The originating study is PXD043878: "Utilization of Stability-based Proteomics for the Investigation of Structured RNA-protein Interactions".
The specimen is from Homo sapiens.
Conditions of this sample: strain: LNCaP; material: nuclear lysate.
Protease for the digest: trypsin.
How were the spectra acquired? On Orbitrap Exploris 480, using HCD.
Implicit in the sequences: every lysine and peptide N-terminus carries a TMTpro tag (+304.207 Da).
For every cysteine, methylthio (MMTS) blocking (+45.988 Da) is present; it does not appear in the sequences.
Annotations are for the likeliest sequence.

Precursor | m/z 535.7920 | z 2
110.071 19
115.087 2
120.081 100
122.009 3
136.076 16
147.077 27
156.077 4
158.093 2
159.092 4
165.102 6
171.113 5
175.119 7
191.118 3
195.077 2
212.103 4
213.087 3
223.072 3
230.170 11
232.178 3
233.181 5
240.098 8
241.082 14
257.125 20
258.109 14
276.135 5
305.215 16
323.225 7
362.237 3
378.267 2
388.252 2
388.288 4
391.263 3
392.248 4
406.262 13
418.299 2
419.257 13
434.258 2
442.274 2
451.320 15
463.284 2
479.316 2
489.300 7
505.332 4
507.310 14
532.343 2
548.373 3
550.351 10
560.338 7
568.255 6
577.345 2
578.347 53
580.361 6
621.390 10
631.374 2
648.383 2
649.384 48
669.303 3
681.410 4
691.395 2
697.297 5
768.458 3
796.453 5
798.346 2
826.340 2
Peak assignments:
  147.077 y1 +Q
  406.262 b1 +T
  507.310 b2 +T
  578.347 b3 +A
  649.384 b4 +A
  796.453 b5 +F
  257.125 y2-H2O
  258.109 y2-NH3
  489.300 b2-H2O
  560.338 b3-H2O
  631.374 b4-H2O
  378.267 a1
  479.316 a2
  550.351 a3
  621.390 a4
  768.458 a5
  276.135 internal FQ
  120.081 imm F
  305.215 cleaved tag
Likeliest peptide: TTAAFQQ
Reliability: 99%
PTMs: only the fixed ones
Matched intensity: 61%
Cleavages seen: 6 of 6
Protein: U1 small nuclear ribonucleoprotein C (SNRPC, P09234)
Location: 53-59
Taxon: Homo sapiens
Observed mass: 1069.569 Da
Cleavage: one end was not made by the enzyme